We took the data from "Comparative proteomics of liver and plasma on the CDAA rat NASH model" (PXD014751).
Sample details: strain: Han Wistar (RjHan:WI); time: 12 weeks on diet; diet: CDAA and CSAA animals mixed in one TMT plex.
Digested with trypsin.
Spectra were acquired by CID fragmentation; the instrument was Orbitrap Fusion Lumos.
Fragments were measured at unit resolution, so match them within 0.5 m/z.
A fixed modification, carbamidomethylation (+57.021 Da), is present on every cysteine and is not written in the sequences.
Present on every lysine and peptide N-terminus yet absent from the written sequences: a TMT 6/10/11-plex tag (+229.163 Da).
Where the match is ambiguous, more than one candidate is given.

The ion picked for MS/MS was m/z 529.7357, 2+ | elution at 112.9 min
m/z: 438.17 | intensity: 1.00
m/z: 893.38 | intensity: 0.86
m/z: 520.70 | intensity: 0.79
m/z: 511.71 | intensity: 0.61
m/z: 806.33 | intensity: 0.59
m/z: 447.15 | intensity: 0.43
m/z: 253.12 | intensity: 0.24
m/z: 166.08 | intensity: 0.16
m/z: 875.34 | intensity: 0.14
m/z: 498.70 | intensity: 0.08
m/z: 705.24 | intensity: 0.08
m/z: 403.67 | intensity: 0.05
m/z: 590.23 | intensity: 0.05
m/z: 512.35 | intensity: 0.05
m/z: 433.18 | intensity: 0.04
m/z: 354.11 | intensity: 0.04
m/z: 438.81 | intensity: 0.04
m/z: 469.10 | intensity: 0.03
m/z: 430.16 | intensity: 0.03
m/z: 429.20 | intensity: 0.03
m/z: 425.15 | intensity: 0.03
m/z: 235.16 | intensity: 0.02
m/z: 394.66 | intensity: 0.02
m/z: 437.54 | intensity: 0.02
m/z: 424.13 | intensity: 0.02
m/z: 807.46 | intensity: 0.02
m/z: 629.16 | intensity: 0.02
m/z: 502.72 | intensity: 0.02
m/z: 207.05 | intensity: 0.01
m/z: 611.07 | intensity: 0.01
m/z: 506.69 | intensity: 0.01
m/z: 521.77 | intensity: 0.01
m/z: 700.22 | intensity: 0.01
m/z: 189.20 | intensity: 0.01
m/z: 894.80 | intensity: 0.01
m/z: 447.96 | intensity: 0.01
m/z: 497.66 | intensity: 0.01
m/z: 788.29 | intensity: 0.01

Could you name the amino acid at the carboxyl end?
Phenylalanine, written F.

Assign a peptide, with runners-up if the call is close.
EACDTSF (firm, 99%)

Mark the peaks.
  166.08 y1
  253.12 y2
  354.11 y3
  430.16 b2
  469.10 y4
  520.70 precursor-H2O^2
  590.23 b3
  705.24 b4
  806.33 b5
  807.46 b5 M+1
  875.34 b6-H2O
  893.38 b6

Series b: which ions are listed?
b2, b3, b4, b5 and b6.

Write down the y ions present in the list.
y1, y2, y3 and y4.

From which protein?
L-xylulose reductase (Dcxr, Q920P0), residues 98 to 104.

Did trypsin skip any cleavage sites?
It has none.